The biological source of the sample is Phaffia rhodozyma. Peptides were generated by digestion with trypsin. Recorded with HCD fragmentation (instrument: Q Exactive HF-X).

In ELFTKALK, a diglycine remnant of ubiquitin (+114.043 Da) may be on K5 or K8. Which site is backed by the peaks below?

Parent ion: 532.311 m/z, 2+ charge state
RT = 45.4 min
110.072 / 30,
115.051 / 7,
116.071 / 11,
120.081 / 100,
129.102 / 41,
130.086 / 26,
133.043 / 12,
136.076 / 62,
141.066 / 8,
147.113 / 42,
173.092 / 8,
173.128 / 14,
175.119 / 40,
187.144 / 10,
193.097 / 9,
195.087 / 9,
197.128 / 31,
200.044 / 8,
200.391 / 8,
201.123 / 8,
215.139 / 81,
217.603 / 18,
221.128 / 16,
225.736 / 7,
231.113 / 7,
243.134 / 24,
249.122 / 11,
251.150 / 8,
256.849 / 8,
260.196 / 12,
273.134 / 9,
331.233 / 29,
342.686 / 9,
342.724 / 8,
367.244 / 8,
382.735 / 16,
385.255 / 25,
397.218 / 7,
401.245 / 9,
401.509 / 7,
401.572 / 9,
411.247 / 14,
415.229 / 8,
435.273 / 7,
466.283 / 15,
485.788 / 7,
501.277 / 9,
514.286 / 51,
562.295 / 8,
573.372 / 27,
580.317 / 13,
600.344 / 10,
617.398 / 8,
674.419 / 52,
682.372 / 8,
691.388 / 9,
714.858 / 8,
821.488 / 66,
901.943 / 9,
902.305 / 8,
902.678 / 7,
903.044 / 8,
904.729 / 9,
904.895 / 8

y1 at 147.113, y2 at 260.196 and y3 at 331.233 can be matched with the modification on K5, but not with it on K8. ELFTK[GG]ALK, with K5 as the site.

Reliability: near certain, 99%
Interpreted peaks: 147.113 (y1) | 260.196 (y2) | 331.233 (y3) | 573.372 (y4) | 674.419 (y5) | 821.488 (y6) | 411.247 (y6^2) | 243.134 (b2) | 129.102 (y1-H2O) | 130.086 (y1-NH3) | 215.139 (a2) | 397.218 (int(TK[GG]A-H2O)) | 415.229 (int(TK[GG]A)) | 562.295 (int(FTK[GG]A)) | 120.081 (immonium F)